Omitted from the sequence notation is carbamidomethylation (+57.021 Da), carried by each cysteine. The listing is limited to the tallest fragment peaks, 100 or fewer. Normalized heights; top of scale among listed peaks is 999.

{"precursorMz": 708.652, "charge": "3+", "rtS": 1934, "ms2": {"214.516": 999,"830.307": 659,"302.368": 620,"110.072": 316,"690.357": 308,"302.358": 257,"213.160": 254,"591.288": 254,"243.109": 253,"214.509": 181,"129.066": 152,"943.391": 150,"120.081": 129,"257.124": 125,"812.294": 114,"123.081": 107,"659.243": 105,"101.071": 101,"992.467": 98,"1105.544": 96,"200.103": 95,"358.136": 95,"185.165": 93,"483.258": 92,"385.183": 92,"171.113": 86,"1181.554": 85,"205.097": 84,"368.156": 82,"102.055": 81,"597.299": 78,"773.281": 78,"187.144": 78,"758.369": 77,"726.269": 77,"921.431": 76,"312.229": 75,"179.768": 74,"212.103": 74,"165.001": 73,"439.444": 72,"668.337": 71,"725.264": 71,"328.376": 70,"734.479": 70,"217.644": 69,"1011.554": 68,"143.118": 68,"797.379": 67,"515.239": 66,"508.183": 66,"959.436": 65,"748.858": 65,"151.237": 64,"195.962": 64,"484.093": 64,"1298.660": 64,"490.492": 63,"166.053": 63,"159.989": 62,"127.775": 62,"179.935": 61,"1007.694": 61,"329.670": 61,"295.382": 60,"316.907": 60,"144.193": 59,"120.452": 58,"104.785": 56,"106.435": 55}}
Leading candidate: GAAGQPGGTGINAEIGNWDDHS (90%)
PTMs: none
Chemical formula: C88H130N28O34
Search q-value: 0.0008
Precursor neutral mass: 2122.934 Da
Residues whose order the peaks leave open: G1-A2, P6-E14, W18-D19, H21-S22
Annotation:
a2: 101.07
immonium E: 102.06
immonium H: 110.07
b2: 129.07
b3: 200.10
int PGG: 212.10
y2: 243.11
b4: 257.12
y3: 358.14
b5-NH3: 368.16
b5: 385.18
int PGGTGI: 483.26
y5: 659.24
y6: 773.28
y7-H2O: 812.29
y7: 830.31
y8: 943.39
b14: 1181.55

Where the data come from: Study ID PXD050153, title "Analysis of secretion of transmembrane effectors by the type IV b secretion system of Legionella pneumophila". Organism(s): Legionella pneumophila. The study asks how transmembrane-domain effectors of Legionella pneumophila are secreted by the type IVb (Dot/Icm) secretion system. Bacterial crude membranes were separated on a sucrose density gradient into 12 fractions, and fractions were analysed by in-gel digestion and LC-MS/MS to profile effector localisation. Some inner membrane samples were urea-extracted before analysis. Proteolytic enzyme: trypsin. Acquired on Q Exactive with HCD.